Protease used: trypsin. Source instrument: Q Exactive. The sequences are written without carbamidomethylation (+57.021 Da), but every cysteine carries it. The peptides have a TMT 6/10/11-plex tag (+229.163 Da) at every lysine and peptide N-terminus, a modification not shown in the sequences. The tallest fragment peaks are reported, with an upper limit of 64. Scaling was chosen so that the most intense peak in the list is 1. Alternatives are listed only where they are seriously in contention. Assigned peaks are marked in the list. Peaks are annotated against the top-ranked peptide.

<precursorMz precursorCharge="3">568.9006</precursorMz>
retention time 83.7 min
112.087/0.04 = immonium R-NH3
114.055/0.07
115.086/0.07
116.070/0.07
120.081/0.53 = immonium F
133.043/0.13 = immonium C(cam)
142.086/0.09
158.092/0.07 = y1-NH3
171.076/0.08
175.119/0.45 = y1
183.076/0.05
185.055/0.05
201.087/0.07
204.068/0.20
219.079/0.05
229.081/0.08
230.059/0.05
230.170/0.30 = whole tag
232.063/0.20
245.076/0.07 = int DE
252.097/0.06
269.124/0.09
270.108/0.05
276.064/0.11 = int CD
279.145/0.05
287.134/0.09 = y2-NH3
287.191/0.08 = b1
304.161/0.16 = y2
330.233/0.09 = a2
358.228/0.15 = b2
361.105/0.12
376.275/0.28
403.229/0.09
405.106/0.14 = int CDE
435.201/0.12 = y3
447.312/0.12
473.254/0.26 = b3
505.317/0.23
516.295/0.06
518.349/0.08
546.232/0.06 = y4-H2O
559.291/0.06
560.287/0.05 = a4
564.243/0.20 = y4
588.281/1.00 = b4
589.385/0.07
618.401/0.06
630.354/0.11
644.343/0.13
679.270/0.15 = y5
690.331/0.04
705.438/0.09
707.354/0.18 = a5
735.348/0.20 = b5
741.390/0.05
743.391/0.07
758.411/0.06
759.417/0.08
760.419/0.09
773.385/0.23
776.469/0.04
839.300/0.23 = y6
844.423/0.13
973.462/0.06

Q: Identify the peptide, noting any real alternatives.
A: GAN(deam)DFMCDEMER
Assignment confidence: confident

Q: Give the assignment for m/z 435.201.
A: Identity of m/z 435.201: y3 - the last 3 residues (MER), charge 1+.

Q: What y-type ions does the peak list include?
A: y1, y2, y3, y4, y5 and y6.

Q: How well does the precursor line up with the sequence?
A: We calculate m/z 568.9004, so the error is +0.4 ppm.